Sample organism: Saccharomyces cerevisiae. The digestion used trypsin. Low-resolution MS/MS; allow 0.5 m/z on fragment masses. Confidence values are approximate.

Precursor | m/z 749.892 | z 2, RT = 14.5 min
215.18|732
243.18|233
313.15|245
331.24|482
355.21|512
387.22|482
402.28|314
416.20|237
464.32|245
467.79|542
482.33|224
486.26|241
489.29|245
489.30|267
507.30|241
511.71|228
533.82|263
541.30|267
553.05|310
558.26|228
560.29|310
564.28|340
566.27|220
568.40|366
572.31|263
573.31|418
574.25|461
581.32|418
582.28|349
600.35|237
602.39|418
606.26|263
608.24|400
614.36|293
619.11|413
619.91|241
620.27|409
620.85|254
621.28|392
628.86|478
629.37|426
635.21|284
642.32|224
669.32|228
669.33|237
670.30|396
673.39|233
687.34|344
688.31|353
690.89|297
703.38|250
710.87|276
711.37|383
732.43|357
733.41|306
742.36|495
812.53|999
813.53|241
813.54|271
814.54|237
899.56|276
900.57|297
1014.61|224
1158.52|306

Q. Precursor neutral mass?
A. 1497.769 Da, where the mass equals 2 times (m/z − 1.00728).

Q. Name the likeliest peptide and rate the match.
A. EINENSPLLSAPSK (confidence 99%)

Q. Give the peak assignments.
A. 215.18 a2; 243.18 b2; 313.15 y3-H2O; 331.24 y3; 402.28 y4; 486.26 b4; 489.30 y5; 507.30 y10++; 572.31 a5; 600.35 b5; 602.39 y6; 628.86 y12++; 669.33 b6-H2O; 670.30 b6-NH3; 687.34 b6; 812.53 y8; 813.53 y8 13C; 899.56 y9

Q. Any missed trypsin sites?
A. Count: 0.

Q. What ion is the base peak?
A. Peak at m/z 812.53, assigned y8: the last 8 residues (PLLSAPSK), charge 1+.

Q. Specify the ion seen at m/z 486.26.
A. The signal at m/z 486.26 is annotated b4: the first 4 residues (EINE), charge 1+.

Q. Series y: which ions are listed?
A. y3, y4, y5, y6, y8, y9, y10 and y12.